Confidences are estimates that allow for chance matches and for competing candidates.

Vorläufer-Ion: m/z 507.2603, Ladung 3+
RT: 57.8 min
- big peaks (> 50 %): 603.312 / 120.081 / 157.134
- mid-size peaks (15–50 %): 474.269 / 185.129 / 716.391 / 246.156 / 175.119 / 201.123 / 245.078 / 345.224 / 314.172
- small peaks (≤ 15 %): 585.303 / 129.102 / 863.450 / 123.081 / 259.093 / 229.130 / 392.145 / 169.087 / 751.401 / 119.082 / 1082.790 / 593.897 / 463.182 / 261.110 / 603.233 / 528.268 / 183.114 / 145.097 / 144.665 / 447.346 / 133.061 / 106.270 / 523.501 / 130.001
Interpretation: AIEVDEFLEEVAR - 0.99
Molecular formula: C67H106N16O24
Explained intensity: 72%
Bond coverage: 9 of 12
Taxon: Anaerostipes caccae
Order taken from the database: A1-I2, V4-D5, E6-F7
Identified fragments:
* 603.312 = y5
* 120.081 = imm. F
* 157.134 = a2
* 474.269 = y4
* 185.129 = b2
* 716.391 = y6
* 246.156 = y2
* 175.119 = y1
* 245.078 = int DE
* 345.224 = y3
* 314.172 = b3
* 585.303 = y5-H2O
* 259.093 = int EE
* 229.130 = y2-NH3
* 392.145 = int DEF
* 528.268 = b5

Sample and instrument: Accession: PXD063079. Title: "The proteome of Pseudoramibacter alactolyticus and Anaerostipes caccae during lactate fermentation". Species in the dataset: Anaerostipes caccae and Pseudoramibacter alactolyticus. Peptides were produced with trypsin as the protease. Acquisition details: instrument Q Exactive, fragmentation HCD.